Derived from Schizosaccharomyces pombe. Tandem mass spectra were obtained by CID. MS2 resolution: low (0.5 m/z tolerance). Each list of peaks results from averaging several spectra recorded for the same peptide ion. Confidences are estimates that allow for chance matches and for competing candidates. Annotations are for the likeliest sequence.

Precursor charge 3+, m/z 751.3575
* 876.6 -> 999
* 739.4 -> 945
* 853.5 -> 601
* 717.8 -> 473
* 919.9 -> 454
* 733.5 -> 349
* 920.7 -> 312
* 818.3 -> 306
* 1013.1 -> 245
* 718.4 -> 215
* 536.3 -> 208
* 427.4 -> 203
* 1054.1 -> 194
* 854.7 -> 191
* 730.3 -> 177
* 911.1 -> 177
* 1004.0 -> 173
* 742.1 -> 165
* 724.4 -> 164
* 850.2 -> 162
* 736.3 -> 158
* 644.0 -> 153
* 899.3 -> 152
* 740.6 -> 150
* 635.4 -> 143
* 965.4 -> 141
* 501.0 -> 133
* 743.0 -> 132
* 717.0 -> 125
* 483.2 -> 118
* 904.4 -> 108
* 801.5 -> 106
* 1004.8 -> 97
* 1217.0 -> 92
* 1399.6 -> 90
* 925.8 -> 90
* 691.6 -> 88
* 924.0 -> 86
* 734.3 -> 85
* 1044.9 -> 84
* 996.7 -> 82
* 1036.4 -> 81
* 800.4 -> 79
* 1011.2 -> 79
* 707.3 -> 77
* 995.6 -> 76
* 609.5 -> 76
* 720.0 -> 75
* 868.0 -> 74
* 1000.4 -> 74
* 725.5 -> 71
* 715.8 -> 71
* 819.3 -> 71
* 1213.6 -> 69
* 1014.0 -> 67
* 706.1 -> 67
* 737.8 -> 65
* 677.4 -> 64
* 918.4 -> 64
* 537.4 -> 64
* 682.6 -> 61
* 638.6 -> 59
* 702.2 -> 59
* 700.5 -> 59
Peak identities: [(536.3, "y4"), (853.5, "y7 +PGY"), (427.4, "y7++"), (1000.4, "y8 +M(+15.99)"), (717.8, "y12++"), (876.6, "y15++ +PGY"), (919.9, "y16++ +S"), (1013.1, "y18++ +SV"), (818.3, "b8"), (965.4, "b9 +F"), (1036.4, "b10 +A"), (1399.6, "b13 +TDM(+15.99)"), (700.5, "b13++"), (739.4, "y6-NH3"), (635.4, "y11-H2O++"), (911.1, "y16-H2O++"), (1004.0, "y18-H2O++"), (800.4, "b8-H2O"), (691.6, "b13-H2O++"), (483.2, "b5-H2O or b9++"), (501.0, "y8++ or b5"), (537.4, "y4 isotope"), (740.6, "y6-NH3 isotope"), (819.3, "b8 isotope")]
Leading candidate: INSVSPGYFATDM(+15.99)PGYEFLK (0.90)
Monoisotopic mass: 2251.0507 Da
Protein's organism: Schizosaccharomyces pombe